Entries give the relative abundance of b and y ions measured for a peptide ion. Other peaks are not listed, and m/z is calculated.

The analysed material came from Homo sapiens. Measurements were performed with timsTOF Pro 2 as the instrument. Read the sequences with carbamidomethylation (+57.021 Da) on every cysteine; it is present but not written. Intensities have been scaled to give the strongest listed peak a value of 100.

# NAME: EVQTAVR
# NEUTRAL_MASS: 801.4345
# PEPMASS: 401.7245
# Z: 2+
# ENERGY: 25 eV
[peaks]
274.187[43][y2+]  345.224[44][y3+]  357.177[18][b3+]
446.272[92][y4+]  574.331[100][y5+]  628.330[17][b6+]
673.399[18][y6+]
$$$$

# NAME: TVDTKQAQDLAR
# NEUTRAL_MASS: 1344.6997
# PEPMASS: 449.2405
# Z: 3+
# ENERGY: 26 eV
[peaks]
246.156[31][y2+]  301.666[42][y5++]  359.240[45][y3+]
465.262[50][y8++]  474.267[100][y4+]  494.241[77][b9++]
515.786[36][y9++]  573.299[67][y10++]  586.301[7][b11++]
602.326[94][y5+]  622.833[65][y11++]  673.352[17][b6+]
673.363[64][y6+]  744.389[31][b7+]  801.421[21][y7+]
872.447[40][b8+]  929.516[24][y8+]  1030.564[30][y9+]
$$$$

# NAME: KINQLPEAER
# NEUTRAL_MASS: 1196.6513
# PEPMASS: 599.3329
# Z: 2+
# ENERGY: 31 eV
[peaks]
242.186[35][b2+]  375.199[36][y3+]  484.288[17][b4+]
504.241[13][y4+]  597.372[43][b5+]  601.294[100][y5+]
714.378[23][y6+]  823.467[19][b7+]  842.437[14][y7+]
894.504[16][b8+]  956.480[23][y8+]  1023.547[23][b9+]
1069.564[24][y9+]
$$$$

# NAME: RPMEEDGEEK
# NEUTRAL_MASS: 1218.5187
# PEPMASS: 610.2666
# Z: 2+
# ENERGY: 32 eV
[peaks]
276.155[41][y2+]  385.202[9][b3+]  462.219[15][y4+]
577.246[100][y5+]  643.287[42][b5+]  706.289[9][y6+]
758.314[53][b6+]  815.335[8][b7+]  835.332[20][y7+]
944.378[42][b8+]  966.372[7][y8+]  1063.425[7][y9+]
1073.420[44][b9+]
$$$$

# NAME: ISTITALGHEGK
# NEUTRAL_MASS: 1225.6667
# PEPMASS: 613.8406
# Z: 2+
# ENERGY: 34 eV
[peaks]
302.171[22][b3+]  333.177[16][y3+]  415.255[19][b4+]
470.236[19][y4+]  516.303[5][b5+]  527.257[43][y5+]
587.340[25][b6+]  640.341[34][y6+]  700.424[14][b7+]
711.378[60][y7+]  812.426[100][y8+]  894.504[6][b9+]
925.510[16][y9+]  1023.547[11][b10+]  1026.558[29][y10+]
1113.590[23][y11+]
$$$$

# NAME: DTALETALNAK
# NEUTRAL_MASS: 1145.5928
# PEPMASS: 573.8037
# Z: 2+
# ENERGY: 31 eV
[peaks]
217.082[18][b2+]  288.119[18][b3+]  332.193[9][y3+]
401.203[10][b4+]  445.277[23][y4+]  516.314[5][y5+]
530.246[27][b5+]  617.362[82][y6+]  631.293[13][b6+]
702.330[9][b7+]  746.404[100][y7+]  859.488[61][y8+]
930.525[18][y9+]  1031.573[10][y10+]
$$$$

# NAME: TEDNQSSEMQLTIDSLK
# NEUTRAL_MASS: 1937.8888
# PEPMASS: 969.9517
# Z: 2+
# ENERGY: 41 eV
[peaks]
347.229[62][y3+]  460.167[89][b4+]  462.256[97][y4+]
575.340[99][y5+]  588.226[62][b5+]  675.258[56][b6+]
676.388[100][y6+]  762.290[73][b7+]  789.472[72][y7+]
891.333[73][b8+]  917.530[73][y8+]  1022.373[32][b9+]
1048.571[37][y9+]  1177.613[68][y10+]  1263.516[58][b11+]
1264.645[66][y11+]  1351.677[69][y12+]  1477.647[85][b13+]
1679.707[17][b15+]
$$$$

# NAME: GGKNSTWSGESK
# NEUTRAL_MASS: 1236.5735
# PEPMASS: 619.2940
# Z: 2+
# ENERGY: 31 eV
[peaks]
420.209[100][y4+]  444.220[50][b5+]  507.241[99][y5+]
693.320[74][y6+]  731.347[39][b7+]  794.368[49][y7+]
875.401[70][b9+]  881.400[59][y8+]  995.443[90][y9+]
1004.443[41][b10+]  1091.475[60][b11+]
$$$$

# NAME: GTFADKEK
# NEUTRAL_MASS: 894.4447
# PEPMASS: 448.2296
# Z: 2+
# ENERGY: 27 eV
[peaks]
276.155[61][y2+]  404.250[18][y3+]  519.277[37][y4+]
590.314[58][y5+]  737.383[100][y6+]  838.430[29][y7+]
$$$$